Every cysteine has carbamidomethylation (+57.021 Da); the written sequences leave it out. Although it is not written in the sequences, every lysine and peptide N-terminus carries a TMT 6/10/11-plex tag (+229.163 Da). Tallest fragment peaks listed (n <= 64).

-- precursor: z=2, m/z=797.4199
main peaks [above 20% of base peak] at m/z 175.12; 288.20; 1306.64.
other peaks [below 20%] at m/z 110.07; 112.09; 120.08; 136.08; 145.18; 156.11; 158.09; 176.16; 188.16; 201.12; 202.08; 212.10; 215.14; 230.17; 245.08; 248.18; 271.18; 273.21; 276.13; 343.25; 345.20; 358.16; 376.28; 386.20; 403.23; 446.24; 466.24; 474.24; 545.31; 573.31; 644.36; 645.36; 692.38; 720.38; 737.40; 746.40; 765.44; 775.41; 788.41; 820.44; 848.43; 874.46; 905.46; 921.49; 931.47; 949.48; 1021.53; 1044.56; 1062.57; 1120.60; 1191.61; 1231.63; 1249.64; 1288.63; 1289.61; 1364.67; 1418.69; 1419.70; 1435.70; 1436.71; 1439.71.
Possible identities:
1) DEVFQTIEDIR	high
PTMs: only the fixed ones | Molecular formula: C67[13C]4H113N16[15N]O24 | Precursor mass error: +0.2 ppm | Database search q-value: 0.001 | Observed mass: 1592.825 Da
Peak labels:
- imm(R-NH3), 112.09
- imm(F), 120.08
- y1-NH3, 158.09
- y1, 175.12
- int. TI, 215.14
- whole tag, 230.17
- int. ED, 245.08
- y2-NH3, 271.18
- int. FQ, 276.13
- y2, 288.20
- b1, 345.20
- int. IED, 358.16
- y3-NH3, 386.20
- y3, 403.23
- a2, 446.24
- b2, 474.24
- a3, 545.31
- b3, 573.31
- y5, 645.36
- a4, 692.38
- b4, 720.38
- precursor-H2O^2, 788.41
- a5, 820.44
- b5, 848.43
- y7, 874.46
- a6, 921.49
- b6-H2O, 931.47
- b6, 949.48
- y8, 1021.53
- b7-H2O, 1044.56
- b7, 1062.57
- y9, 1120.60
- b8, 1191.61
- y10-H2O, 1231.63
- y10, 1249.64
- b9-H2O, 1288.63
- b9-NH3, 1289.61
- b9, 1306.64

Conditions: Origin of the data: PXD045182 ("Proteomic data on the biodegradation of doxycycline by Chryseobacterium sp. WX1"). The biological source of the sample is Chryseobacterium sp. P567. Recorded for this sample: strain: WX1; material: cells; time: 24 h; medium: doxycycline degradation medium. The digest was prepared with trypsin. Fragmentation by HCD; spectra measured on Orbitrap Exploris 480.